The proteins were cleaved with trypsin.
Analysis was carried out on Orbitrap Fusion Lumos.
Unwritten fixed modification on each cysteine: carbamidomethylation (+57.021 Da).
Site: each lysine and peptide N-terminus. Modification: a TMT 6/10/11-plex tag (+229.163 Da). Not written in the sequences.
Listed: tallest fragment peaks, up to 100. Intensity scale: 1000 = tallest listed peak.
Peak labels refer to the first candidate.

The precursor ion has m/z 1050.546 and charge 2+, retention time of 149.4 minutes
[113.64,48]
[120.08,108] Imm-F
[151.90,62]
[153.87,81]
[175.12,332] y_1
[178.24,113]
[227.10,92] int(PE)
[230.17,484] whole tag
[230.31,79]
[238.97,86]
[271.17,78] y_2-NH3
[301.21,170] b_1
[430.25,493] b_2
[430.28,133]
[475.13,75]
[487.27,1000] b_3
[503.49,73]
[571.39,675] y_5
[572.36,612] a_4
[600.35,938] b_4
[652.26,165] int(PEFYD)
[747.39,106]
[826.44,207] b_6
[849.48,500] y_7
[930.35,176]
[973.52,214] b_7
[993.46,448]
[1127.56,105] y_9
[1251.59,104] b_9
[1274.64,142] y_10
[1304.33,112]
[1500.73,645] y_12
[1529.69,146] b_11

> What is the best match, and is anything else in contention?
1. AEGIPEFYDYDVALIR | 99%

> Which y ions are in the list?
y1, y5, y7, y9, y10 and y12.

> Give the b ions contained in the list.
b1, b2, b3, b4, b6, b7, b9 and b11.

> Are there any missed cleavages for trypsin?
Zero missed sites.

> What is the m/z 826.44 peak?
Peak m/z 826.44 -> b_6: the first 6 residues (AEGIPE), charge 1+.